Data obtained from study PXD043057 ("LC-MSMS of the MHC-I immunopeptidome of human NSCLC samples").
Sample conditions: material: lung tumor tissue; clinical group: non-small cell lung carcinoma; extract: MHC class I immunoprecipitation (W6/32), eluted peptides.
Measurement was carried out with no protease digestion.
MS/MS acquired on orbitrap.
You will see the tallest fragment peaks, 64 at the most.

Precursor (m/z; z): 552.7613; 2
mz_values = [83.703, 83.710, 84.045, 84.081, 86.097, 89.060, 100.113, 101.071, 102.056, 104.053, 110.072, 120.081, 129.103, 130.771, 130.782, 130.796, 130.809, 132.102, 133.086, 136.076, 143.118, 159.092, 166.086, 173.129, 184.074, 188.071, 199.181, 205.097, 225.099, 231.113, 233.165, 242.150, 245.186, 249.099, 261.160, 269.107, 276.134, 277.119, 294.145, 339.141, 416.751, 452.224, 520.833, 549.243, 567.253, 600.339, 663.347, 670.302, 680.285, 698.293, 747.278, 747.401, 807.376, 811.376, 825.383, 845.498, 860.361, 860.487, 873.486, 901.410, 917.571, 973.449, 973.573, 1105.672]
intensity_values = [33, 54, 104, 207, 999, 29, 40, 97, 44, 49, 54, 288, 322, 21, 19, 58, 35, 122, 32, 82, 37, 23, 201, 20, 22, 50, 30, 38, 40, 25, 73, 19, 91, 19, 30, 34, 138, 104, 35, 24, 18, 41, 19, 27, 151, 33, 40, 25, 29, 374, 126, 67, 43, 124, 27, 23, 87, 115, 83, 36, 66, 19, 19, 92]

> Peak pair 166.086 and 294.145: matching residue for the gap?
The residue matching the gap of 128.059 is glutamine (Q), residue mass 128.059.

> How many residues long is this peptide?
It has 9 residues.

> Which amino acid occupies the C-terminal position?
F (phenylalanine).

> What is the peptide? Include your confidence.
SHNLDMIQF
Confidence: firm

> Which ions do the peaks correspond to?
immonium L/I: 86.097
b6: 698.293
immonium F: 120.081
y1: 166.086
b5: 567.253
y2-H2O: 276.134
b7: 811.376
y2-NH3: 277.119
immonium Q-NH3: 84.045
immonium Q: 101.071
immonium H: 110.072
immonium M: 104.053
b4: 452.224
b2: 225.099
y2: 294.145
b6-H2O: 680.285
b5-H2O: 549.243
a6: 670.302
b3: 339.141
int(IQ): 242.150

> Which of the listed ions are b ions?
b2, b3, b4, b5, b6 and b7.

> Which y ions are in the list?
y1 and y2.